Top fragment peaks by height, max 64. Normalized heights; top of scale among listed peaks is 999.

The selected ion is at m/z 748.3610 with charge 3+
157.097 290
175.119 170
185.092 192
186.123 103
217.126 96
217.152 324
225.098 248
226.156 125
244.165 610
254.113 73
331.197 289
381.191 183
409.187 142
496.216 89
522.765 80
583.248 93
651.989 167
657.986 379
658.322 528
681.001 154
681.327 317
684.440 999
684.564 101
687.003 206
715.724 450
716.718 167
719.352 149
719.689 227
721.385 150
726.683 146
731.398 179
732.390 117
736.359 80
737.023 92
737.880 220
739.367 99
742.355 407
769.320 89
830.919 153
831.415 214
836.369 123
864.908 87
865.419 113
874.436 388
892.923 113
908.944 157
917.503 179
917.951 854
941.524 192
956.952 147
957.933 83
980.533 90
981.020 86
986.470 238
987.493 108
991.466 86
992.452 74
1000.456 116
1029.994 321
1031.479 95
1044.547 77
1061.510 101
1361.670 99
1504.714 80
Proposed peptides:
  SPSHSSWLSTEGGRDSIQSPK: 0.99
Formula: C94H147N29O35; Cleavages seen: 13 of 20; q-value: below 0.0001; From protein: Rab11 family-interacting protein 5 (Rab11fip5, Q8R361); Protein positions: 278-298; Species: Mus musculus; Order not fixed by the main ion series: S9-E11, G12-S16, P20-K21
Fragment matches:
* 157.097 = a2
* 185.092 = b2
* 225.098 = internal-SH
* 226.156 = y2-H2O
* 244.165 = y2
* 254.113 = b3-H2O
* 331.197 = y3
* 381.191 = a4
* 409.187 = b4
* 496.216 = b5
* 522.765 = y10++
* 583.248 = b6
* 657.986 = y18+++
* 658.322 = y18+++ iso1
* 681.327 = y13++
* 687.003 = y19+++
* 719.352 = y20+++
* 719.689 = y20+++ iso1
* 737.880 = y14++
* 742.355 = prec-H2O+++
* 769.320 = b7
* 830.919 = y15++
* 831.415 = y15++ iso1
* 836.369 = b16++
* 865.419 = y16-H2O++
* 874.436 = y16++
* 892.923 = b17++
* 908.944 = y17-H2O++
* 917.951 = y17++
* 956.952 = b18++
* 986.470 = y18++
* 991.466 = b19-H2O++
* 1000.456 = b19++
* 1029.994 = y19++
* 1044.547 = y10
* 1361.670 = y13

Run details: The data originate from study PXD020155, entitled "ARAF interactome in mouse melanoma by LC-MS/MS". The sample under study is from Mus musculus. NP40 lysis; anti-ARAF immunoprecipitation with protein-A magnetic beads; on-bead trypsin/LysC digestion; C18 StageTip desalting; nanoLC on a 50 cm C18 column; Q Exactive HF-X, data-dependent top-20 HCD, label-free. Sample details: strain: NRAS-mutated mouse melanoma cells; material: cultured melanoma cells; medium: HAM F-12 with 10% fetal bovine serum; extract: anti-ARAF immunoprecipitation, on-bead tryptic digest. Proteins were subjected to digestion with trypsin. The fragmentation method was HCD, and the measurements were made on Q Exactive HF-X.